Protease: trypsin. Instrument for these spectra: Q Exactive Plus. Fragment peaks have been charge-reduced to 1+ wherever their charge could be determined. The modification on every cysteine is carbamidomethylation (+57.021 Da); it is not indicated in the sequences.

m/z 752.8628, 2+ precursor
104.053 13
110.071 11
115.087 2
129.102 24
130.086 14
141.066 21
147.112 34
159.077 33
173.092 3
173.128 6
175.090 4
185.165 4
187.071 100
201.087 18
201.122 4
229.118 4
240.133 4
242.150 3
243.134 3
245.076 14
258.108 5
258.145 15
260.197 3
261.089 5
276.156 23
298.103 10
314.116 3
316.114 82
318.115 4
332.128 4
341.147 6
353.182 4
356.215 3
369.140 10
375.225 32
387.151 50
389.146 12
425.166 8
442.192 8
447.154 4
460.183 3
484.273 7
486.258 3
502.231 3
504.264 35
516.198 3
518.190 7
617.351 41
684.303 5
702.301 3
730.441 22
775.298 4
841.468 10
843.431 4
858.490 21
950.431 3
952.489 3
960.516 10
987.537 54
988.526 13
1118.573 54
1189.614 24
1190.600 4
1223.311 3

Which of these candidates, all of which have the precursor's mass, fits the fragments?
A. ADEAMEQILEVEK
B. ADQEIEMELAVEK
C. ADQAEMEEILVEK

ADEAMEQILEVEK, option A.

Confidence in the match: confident, 99%
Matched peaks: 104.053 = imm M, 129.102 = y1-H2O+, 130.086 = y1-NH3+, 147.112 = y1+, 159.077 = a2+, 173.092 = int. EA-CO, 187.071 = b2+, 201.087 = int. EA, 201.122 = int. EV-CO, 229.118 = int. EV, 242.150 = int. QI, 243.134 = int. LE, 245.076 = int. DE, 258.108 = int. EQ, 258.145 = y2-H2O+, 261.089 = int. ME, 276.156 = y2+, 298.103 = b3-H2O+, 314.116 = int. EAM-H2O, 316.114 = b3+, 332.128 = int. EAM, 356.215 = int. ILE, 369.140 = b4-H2O+, 375.225 = y3+, 387.151 = b4+, 389.146 = int. MEQ, 447.154 = int. DEAM, 460.183 = int. AMEQ, 484.273 = int. EQIL, 486.258 = y4-H2O+, 502.231 = int. MEQI, 504.264 = y4+, 518.190 = b5+, 617.351 = y5+, 730.441 = y6+, 775.298 = b7+, 841.468 = y7-NH3+, 858.490 = y7+, 987.537 = y8+, 1118.573 = y9+, 1189.614 = y10+